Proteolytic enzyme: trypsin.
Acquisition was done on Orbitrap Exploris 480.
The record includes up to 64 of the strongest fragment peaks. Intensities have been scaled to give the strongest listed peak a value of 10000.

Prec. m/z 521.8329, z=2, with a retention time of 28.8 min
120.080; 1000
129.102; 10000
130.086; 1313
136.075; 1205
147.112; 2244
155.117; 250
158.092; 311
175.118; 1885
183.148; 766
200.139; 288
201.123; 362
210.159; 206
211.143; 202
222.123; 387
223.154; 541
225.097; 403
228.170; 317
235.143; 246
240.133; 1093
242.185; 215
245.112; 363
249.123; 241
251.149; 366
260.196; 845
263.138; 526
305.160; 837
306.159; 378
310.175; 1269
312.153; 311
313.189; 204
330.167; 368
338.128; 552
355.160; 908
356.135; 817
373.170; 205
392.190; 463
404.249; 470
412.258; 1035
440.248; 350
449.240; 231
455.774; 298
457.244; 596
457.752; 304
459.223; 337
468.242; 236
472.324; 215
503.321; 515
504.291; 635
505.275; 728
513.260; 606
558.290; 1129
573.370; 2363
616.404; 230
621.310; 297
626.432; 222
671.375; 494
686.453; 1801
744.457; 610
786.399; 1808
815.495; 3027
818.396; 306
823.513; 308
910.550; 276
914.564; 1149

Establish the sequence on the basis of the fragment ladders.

From precursor m/z 521.8329 and charge 2+, the neutral mass comes to 1041.651 Da.

y ions in order from the C-terminus, measured from water plus a proton (19.018):
y1 147.112: +128.094 = K
y2 260.196: +113.084 = L/I
y4 404.249: +144.053 = a gap (could be G + S, in either order)
y5 503.321: +99.072 = V
y6 616.404: +113.083 = L/I
y ion 744.457: +128.053 = a gap (could be Q, or A + G, in either order)
y ion 815.495: +71.038 = A
y ion 914.564: +99.069 = V
From the final y ion to the whole peptide (MH+): 128.09 = K

Combined: KVA<gap 128.053>LV<gap 144.053>LK. These steps give only the mass of each gap. Mass does not tell L from I, so L stands for either.

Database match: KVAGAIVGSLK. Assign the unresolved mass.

128.053 Da is GA, whose residues add up to 128.059.
144.053 Da is GS, whose residues add up to 144.053.
Whole peptide: calculated 1041.655 Da, measured 1041.651.

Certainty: 99%
Annotation: 129.102 [y1-H2O], 130.086 [y1-NH3], 147.112 [y1], 210.159 [b2-H2O], 211.143 [b2-NH3], 228.170 [b2], 242.185 [y2-H2O], 260.196 [y2], 313.189 [internal-AGAI], 404.249 [y4], 503.321 [y5], 616.404 [y6], 744.457 [y8], 815.495 [y9], 914.564 [y10]